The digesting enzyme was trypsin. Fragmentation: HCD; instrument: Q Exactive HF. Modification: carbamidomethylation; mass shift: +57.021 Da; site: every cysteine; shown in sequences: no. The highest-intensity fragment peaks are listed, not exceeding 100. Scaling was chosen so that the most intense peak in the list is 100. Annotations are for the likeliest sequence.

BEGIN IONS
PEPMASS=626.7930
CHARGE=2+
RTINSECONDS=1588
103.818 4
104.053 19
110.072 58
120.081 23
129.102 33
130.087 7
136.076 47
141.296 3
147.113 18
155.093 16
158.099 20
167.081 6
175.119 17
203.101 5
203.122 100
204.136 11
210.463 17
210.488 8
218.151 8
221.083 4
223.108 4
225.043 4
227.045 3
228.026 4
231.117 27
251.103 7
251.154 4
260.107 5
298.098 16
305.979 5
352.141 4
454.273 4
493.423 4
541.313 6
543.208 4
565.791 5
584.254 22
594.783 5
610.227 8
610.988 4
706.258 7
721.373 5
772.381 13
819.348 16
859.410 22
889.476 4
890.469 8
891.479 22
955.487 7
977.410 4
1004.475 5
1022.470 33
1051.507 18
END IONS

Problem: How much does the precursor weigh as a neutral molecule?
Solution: Evaluating 2 × (m/z − 1.00728) gives 1251.571 Da.

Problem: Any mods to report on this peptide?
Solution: No, nothing to report.

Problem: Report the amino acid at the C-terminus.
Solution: The residue is lysine (K).

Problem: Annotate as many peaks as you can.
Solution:
m/z 104.053: imm(M)
m/z 110.072: imm(H)
m/z 129.102: y1-H2O
m/z 130.087: y1-NH3
m/z 136.076: imm(Y)
m/z 147.113: y1
m/z 203.122: a2
m/z 204.136: y2
m/z 223.108: internal YS-CO
m/z 231.117: b2
m/z 251.103: internal YS
m/z 251.154: internal HI
m/z 454.273: y4
m/z 541.313: y5
m/z 772.381: y7
m/z 859.410: y8
m/z 1004.475: y9-H2O
m/z 1022.470: y9

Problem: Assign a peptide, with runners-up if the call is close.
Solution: {"MVYSCASHIGK": "99%"}

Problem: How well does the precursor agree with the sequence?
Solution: theoretical_mz=626.7943; error=-2.0 ppm.

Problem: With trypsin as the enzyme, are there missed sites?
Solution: It has none.